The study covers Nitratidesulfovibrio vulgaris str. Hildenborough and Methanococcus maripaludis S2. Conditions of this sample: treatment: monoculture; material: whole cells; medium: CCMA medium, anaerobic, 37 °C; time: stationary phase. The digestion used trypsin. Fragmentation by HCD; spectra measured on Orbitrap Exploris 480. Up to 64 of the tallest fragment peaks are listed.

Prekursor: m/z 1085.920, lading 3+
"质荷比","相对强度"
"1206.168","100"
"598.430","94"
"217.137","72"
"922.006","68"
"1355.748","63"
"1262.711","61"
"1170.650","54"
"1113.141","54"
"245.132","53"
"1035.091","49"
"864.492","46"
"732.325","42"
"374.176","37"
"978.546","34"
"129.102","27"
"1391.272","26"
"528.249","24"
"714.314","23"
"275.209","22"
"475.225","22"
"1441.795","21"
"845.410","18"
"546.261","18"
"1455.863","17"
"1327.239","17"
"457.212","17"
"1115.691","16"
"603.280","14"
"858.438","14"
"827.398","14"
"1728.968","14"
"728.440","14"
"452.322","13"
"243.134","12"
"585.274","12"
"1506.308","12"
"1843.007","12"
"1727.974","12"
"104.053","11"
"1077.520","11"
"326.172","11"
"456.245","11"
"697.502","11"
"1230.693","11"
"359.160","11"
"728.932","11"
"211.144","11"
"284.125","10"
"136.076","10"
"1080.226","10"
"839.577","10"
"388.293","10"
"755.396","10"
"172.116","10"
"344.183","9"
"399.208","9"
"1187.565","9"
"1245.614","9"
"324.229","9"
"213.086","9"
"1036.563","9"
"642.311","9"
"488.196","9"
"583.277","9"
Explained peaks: 1206.168 = y23(2+), 598.430 = y5, 217.137 = a2, 922.006 = y17(2+), 1355.748 = y26(2+), 1262.711 = y24(2+), 1170.650 = y22(2+), 1113.141 = y21(2+), 245.132 = b2, 1035.091 = y19(2+), 864.492 = y16(2+), 732.325 = b7, 374.176 = b3, 978.546 = y18(2+), 129.102 = y1-H2O, 1391.272 = y27(2+), 528.249 = b5-H2O, 714.314 = b7-H2O, 275.209 = y2, 475.225 = b4, 1441.795 = y28(2+), 845.410 = b8, 546.261 = b5, 1455.863 = y13, 1327.239 = y25(2+), 457.212 = b4-H2O, 1115.691 = y10, 603.280 = b6, 827.398 = b8-H2O, 1728.968 = y16 isotope, 728.440 = y13(2+), 452.322 = internal PLIK, 243.134 = internal LE, 585.274 = b6-H2O, 1506.308 = y29(2+), 1843.007 = y17, 1727.974 = y16, 104.053 = imm. M, 326.172 = internal LET-H2O, 697.502 = y6, 359.160 = internal ETAG, 211.144 = internal PL, 1080.226 = precursor-NH3(3+), 839.577 = y8, 388.293 = y3, 344.183 = internal LET, 1187.565 = b12, 324.229 = internal PLI
First choice: MLETAGEIADGVLIN[+0.9840]ASNPKDFEAAVPLIKK, fairly high, 85% or MLETAGEIADGVLINASN[+0.9840]PKDFEAAVPLIKK, very low, 15%
Positional isomers that this scan does not fully resolve.
Monoisotopic mass: 3254.7108 Da
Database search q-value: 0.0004
Species: Methanococcus maripaludis
Precursor neutral mass: 3254.738 Da